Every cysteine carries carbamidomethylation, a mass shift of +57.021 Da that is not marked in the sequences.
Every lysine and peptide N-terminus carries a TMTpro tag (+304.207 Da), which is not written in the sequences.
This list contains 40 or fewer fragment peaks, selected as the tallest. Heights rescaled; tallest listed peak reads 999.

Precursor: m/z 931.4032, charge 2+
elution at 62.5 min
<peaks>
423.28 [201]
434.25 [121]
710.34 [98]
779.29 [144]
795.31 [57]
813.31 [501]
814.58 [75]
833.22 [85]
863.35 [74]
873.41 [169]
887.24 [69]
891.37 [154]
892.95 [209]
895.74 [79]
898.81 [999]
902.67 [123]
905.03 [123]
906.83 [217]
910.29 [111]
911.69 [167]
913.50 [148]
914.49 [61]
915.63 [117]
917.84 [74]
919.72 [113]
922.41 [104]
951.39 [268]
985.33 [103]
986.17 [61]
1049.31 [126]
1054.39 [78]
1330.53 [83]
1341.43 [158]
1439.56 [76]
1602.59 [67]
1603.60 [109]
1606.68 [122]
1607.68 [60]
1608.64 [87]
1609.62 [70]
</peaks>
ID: EFES(ph)GDFQDFTR (90%)
Modifications: phosphorylation on S4
Molecular formula: C73[13C]7H114N17[15N]2O30P
Error: +1.4 ppm
Share of listed intensity explained: 39%
Protein match: Synergin gamma (Synrg, Q5SV85)
Protein's organism: Mus musculus
Labelled peaks: y3 423.28, b1 434.25, b3 710.34, b4-H3PO4 779.29, y6-H2O 795.31, y6 813.31, y7-H2O 910.29, parent-H2O²⁺ 922.41, b6-H3PO4 951.39, y8 985.33, y8 isotope 986.17, b6 1049.31, y9-H3PO4 1054.39, y11-H3PO4 1330.53, b9-H3PO4 1341.43, b9 1439.56

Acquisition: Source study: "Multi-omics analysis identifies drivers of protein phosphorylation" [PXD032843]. Source organism: Mus musculus. Digestion protease: trypsin. MS2 fragmentation method: CID. Fragments were measured at unit resolution, so match them within 0.5 m/z.